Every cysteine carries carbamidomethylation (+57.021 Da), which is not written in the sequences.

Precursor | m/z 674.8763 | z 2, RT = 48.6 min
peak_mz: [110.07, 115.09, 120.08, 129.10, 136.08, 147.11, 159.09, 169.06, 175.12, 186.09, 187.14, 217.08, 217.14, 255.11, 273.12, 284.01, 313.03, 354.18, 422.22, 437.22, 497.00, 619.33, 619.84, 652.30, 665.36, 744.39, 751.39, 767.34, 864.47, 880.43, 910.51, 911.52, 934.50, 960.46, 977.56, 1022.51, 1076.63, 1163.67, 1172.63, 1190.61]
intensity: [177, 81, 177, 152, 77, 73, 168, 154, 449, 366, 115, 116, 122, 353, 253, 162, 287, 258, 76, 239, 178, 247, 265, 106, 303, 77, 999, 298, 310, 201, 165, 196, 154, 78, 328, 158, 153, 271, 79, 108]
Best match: GQSVILPHLTHF, 90%
Modifications: none
Chemical formula: C63H97N17O16
Theoretical neutral mass: 1347.7299 Da
Mass error: +6.0 ppm
Backbone bonds with an ion: 5 of 11
Neutral mass: 1347.738 Da
Residues whose order the peaks leave open: G1-Q2, P7-F12
Ion assignments:
  110.07 imm. H
  120.08 imm. F
  169.06 b2-NH3
  186.09 b2
  255.11 b3-H2O
  273.12 b3
  354.18 b4-H2O
  751.39 y6
  864.47 y7
  977.56 y8
  1076.63 y9
  1163.67 y10

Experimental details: This one is from Homo sapiens. The experiment used HCD for fragmentation.